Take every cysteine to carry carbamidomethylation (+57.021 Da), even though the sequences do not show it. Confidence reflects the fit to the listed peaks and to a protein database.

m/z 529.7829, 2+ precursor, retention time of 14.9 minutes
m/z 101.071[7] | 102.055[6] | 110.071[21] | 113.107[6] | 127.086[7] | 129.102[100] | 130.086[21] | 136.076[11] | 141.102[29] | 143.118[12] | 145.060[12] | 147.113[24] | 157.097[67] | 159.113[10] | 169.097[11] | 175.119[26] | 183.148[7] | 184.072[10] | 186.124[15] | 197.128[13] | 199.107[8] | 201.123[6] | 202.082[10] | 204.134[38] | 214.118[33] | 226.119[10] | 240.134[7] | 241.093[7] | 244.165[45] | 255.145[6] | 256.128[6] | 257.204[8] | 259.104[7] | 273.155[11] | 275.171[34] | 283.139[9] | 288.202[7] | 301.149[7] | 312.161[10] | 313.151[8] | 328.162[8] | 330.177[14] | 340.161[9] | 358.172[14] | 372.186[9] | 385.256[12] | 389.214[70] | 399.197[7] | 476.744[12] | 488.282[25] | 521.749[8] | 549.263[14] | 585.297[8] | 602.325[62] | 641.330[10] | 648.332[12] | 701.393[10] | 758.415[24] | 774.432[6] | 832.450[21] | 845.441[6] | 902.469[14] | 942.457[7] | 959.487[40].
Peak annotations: 129.102 -> a2, 145.060 -> internal-GS, 157.097 -> b2, 184.072 -> internal-GGS-H2O, 186.124 -> a3, 202.082 -> internal-GGS, 204.134 -> y2, 214.118 -> b3, 259.104 -> internal-GGSG, 273.155 -> a4, 275.171 -> y3, 283.139 -> b4-H2O, 301.149 -> b4, 328.162 -> internal-NVN, 330.177 -> a5, 340.161 -> b5-H2O, 358.172 -> b5, 372.186 -> y4-NH3, 389.214 -> y4, 399.197 -> internal-NVNA, 488.282 -> y5, 585.297 -> y6-NH3, 602.325 -> y6, 701.393 -> y7, 758.415 -> y8, 845.441 -> y9, 902.469 -> y10, 942.457 -> y11-NH3, 959.487 -> y11
Proposed sequence: VGGSGVNVNAKG [0.99]
Modified residues: none
Molecular formula: C43H75N15O16
Share of listed intensity explained: 61%
Cleavages seen: 10 of 11
Protein's organism: Homo sapiens
Order taken from the database: K11-G12

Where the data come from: Species sampled: Homo sapiens. The sample: run type: fraction series; strain: MHCC97H; material: cells; health: hepatocellular carcinoma; method: Q Exactive, data-dependent LC-MS/MS. Dissociation method: HCD.